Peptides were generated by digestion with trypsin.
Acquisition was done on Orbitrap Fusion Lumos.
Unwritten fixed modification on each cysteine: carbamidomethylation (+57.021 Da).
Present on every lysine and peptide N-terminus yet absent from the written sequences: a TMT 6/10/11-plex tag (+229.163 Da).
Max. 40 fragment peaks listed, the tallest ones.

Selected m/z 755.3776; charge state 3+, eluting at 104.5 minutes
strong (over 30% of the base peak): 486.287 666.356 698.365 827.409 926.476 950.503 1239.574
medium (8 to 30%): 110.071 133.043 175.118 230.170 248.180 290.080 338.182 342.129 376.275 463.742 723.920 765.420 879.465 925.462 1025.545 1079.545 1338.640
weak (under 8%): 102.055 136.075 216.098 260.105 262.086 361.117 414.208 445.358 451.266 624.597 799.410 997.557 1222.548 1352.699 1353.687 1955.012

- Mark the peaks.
  175.118 y1 +R | 338.182 y2 +Y | 451.266 y3 +I | 666.356 y5 +SQ | 765.420 y6 +V | 879.465 y7 +N | 950.503 y8 +A | 1079.545 y9 +E | 1239.574 y10 +C | 1338.640 y11 +V | 486.287 b4 | 698.365 b6 +PD | 827.409 b7 +E | 926.476 b8 +V | 1025.545 b9 +V | 1222.548 y10-NH3 | 799.410 a7 | 216.098 SQ internal | 260.105 VC internal | 262.086 CE-CO internal | 290.080 CE internal | 342.129 PDE internal | 361.117 CEA internal | 102.055 immonium E | 133.043 immonium C(cam) | 136.075 immonium Y | 230.170 cleaved tag

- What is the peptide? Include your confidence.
  AGGAPDEVVCEANVSQIYR, very high

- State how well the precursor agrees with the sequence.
  Expected m/z 755.3775; deviation +0.2 ppm.